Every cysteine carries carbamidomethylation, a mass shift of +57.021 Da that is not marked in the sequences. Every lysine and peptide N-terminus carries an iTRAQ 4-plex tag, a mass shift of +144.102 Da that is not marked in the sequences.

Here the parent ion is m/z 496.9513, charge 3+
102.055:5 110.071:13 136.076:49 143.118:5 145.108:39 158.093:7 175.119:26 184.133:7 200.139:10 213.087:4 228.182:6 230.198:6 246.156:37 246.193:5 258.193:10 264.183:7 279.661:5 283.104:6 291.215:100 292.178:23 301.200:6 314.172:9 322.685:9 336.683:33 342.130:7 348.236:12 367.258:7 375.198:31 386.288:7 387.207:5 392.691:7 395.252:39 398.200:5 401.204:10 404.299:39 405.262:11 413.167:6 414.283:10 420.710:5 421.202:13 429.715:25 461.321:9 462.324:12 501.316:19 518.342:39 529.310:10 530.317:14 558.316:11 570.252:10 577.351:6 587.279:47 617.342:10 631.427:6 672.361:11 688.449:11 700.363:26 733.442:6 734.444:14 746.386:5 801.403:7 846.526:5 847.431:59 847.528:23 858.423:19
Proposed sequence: LHYNEGLNIK (secure, 99%)
Share of listed intensity explained: 53%; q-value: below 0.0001; Measured neutral mass: 1487.832 Da
Peak annotations: 291.215 y1 +K, 404.299 y2 +I, 518.342 y3 +N, 631.427 y4 +L, 688.449 y5 +G, 258.193 b1 +L, 395.252 b2 +H, 558.316 b3 +Y, 279.661 b3²⁺, 672.361 b4 +N, 336.683 b4²⁺, 801.403 b5 +E, 401.204 b5²⁺, 858.423 b6 +G, 429.715 b6²⁺, 386.288 y2-H2O, 501.316 y3-NH3, 392.691 b5-NH3²⁺, 420.710 b6-H2O²⁺, 421.202 b6-NH3²⁺, 230.198 a1, 367.258 a2, 530.317 a3, 102.055 imm. E, 110.071 imm. H, 136.076 imm. Y, 145.108 intact tag

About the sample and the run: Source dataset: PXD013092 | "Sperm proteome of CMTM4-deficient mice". In terms of species, the sample is from Mus musculus. Conditions of this sample: material: sperm; itraq mix: Cmtm4 knockout and wild type. The digesting enzyme was trypsin. The mass spectrometer was Q Exactive.